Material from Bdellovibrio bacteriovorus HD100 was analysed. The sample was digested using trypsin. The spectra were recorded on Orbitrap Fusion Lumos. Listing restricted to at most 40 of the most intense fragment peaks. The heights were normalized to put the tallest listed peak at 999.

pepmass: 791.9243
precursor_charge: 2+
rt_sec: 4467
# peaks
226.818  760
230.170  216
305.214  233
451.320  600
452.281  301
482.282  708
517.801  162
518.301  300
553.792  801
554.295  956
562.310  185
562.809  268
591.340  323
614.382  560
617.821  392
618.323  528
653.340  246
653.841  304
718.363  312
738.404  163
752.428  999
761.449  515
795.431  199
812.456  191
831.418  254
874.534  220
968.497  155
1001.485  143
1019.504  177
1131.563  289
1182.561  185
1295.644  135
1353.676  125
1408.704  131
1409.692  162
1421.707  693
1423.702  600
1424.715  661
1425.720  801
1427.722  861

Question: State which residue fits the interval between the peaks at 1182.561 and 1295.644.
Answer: The peaks are 113.083 apart, matching leucine or isoleucine (L/I) with residue mass 113.084.

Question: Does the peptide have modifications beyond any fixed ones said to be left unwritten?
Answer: Yes, the peptide has a TMTpro tag on the N-terminus.

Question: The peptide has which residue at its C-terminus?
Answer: R (arginine).

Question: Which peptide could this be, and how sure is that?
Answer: (tmtpro)-FYTDSTYLIR
Confidence: 99%

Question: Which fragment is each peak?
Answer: whole tag (305.21), b1 (452.28), y6 (752.43), b4 (831.42), y8 (968.50), b6-H2O (1001.49), b6 (1019.50), y9 (1131.56), b7 (1182.56), b8 (1295.64)

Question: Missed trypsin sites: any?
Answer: Missed cleavages: none.

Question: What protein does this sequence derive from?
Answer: Ribonuclease H (rnhA, Q6MIM3), residues 85 to 94.

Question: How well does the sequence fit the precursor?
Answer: The m/z should be 791.9255 in theory, so the error is -1.5 ppm.